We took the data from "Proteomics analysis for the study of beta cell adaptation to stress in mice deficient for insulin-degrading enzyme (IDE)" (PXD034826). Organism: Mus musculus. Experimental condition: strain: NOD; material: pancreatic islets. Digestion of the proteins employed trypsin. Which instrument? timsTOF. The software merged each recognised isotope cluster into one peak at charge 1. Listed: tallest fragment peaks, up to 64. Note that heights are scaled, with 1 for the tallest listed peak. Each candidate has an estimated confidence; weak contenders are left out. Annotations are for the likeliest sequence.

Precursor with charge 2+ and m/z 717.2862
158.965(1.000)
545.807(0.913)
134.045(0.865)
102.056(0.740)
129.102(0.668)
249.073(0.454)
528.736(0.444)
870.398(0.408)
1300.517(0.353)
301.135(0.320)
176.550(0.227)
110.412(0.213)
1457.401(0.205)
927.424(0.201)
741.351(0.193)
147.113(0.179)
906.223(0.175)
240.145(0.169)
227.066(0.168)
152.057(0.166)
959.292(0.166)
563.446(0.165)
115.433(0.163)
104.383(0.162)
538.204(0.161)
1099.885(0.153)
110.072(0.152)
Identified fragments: 102.056 (E immonium), 134.045 (y1), 249.073 (y2), 528.736 (b9(2+)), 741.351 (b6), 870.398 (b7), 927.424 (b8)
Top candidate: KREPDDEGEEDD [secure, 99%]
Modifications: none
Intensity explained: 36%
Backbone bonds with an ion: 6 of 11
Protein: Acidic leucine-rich nuclear phosphoprotein 32 family member A (Anp32a, O35381)
Position in protein: 236-247
Organism: Mus musculus
Order not fixed by the main ion series: K1-D6